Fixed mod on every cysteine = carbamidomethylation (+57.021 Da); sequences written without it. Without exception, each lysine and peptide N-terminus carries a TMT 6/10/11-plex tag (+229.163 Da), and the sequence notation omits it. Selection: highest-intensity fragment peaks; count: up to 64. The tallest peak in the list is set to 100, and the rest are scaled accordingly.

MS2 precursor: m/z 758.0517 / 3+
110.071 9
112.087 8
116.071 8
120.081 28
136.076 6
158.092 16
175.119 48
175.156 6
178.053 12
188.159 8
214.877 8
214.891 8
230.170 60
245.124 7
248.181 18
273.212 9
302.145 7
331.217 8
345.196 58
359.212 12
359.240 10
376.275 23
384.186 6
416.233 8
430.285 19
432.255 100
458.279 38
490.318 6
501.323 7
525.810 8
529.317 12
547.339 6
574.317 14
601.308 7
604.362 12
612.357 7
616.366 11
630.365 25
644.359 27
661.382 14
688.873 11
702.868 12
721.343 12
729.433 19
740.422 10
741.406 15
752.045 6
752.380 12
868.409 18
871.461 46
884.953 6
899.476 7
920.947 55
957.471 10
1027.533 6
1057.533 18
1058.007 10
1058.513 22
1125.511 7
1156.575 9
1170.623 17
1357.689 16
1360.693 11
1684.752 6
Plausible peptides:
1. EGLTVFRDQEFSSDLGSR (99%)
Calculated mass: 2271.1334 Da | Error: -0.1 ppm | Explained intensity: 49% | Cleavages seen: 10 of 17 | Observed mass: 2271.133 Da | Stretches of unproven order: F6-D8, Q9-E10, S12-D14, L15-S17
Fragment matches: 112.087 imm. R-NH3; 120.081 imm. F; 158.092 y1-NH3; 175.119 y1; 230.170 tag ion; 245.124 y2-NH3; 302.145 y3-NH3; 331.217 a1; 359.212 b1; 416.233 b2; 432.255 y4; 501.323 a3; 529.317 b3; 574.317 b8^2; 612.357 b4-H2O; 630.365 b4; 702.868 b10^2; 721.343 y7; 729.433 b5; 752.045 p-H2O^3; 752.380 p-NH3^3; 868.409 y8; 920.947 b14^2; 957.471 y17^2; 1125.511 y10
Looks chimeric with: DIWPSAQEIAR [z=2] - 359.240 y3; 458.279 b2; 644.359 b3; 871.461 y8; 899.476 b6; 1027.533 b7; 1156.575 b8; 1170.623 y10

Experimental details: Cleaved with trypsin.